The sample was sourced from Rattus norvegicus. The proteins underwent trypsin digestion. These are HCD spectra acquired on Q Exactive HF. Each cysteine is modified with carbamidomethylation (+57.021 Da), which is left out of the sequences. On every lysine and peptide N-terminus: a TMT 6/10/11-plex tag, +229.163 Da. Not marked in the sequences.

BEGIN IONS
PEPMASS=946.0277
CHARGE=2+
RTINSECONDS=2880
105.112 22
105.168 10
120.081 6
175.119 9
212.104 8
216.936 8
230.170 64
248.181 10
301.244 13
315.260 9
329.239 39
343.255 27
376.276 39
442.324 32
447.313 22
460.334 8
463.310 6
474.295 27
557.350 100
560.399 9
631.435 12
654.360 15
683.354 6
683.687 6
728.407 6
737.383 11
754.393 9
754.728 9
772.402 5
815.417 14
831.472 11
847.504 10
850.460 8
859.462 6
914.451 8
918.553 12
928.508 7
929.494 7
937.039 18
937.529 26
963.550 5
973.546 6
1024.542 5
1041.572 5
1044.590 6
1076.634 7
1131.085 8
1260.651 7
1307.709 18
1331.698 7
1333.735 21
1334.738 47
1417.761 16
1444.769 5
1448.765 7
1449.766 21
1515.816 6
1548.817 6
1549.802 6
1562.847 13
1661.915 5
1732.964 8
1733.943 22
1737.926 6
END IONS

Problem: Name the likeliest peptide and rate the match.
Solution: IMPEDIIINCSK (confidence 99%)

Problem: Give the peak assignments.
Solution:
376.276: y1
463.310: y2
737.383: y4
850.460: y5
963.550: y6
1076.634: y7
1417.761: y10
343.255: b1
474.295: b2
815.417: b5
928.508: b6
315.260: a1
230.170: whole tag

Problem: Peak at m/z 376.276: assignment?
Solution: m/z 376.276 corresponds to y1, i.e. the last residue (K), charge 1+.

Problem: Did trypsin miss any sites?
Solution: None.

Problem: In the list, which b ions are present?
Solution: b1, b2, b5 and b6.

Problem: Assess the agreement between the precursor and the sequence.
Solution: Taking 946.0253 as the calculated m/z, the error equals +2.5 ppm.